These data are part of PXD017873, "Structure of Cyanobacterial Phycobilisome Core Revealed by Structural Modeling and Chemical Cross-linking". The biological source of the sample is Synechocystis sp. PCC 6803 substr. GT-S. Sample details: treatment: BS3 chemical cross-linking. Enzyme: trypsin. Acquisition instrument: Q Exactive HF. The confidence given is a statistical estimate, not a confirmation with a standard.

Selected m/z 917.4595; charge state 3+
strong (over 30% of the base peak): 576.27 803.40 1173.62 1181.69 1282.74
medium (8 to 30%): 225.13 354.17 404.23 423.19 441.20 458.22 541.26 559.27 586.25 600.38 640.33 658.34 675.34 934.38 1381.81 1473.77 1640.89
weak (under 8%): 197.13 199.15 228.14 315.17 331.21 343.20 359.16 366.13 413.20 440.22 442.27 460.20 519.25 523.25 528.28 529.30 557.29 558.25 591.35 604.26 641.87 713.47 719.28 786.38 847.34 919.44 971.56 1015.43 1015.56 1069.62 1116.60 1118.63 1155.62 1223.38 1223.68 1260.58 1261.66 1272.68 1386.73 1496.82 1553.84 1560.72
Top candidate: QIESYDQSVQVSNVGTVLQVGDGTAR
Assignment confidence: fairly high, 90%
Runners-up: none
Elemental formula: C115H188N34O44
Calculated monoisotopic mass: 2749.3519 Da
Intensity explained: 40%
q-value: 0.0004
Taxon: Synechocystis sp.
Termini: one end was not made by the enzyme
Order taken from the database: Q1-S4, Y5-V11, V17-L18, G23-R26
Peak identities:
mz,ion
404.23,y4+
519.25,y5+ +D
576.27,y6+ +G
675.34,y7+ +V
803.40,y8+ +Q
1015.56,y10+ +VL
1116.60,y11+ +T
1173.62,y12+ +G
1272.68,y13+ +V
1386.73,y14+ +N
1473.77,y15+ +S
458.22,b4+
786.38,y8-NH3+
1155.62,y12-H2O+
354.17,b3-NH3+
440.22,b4-H2O+
441.20,b4-NH3+
604.26,b5-NH3+
719.28,b6-NH3+
847.34,b7-NH3+
934.38,b8-NH3+
1260.58,b11-NH3+
1560.72,b14-NH3+
343.20,a3+
366.13,SYD internal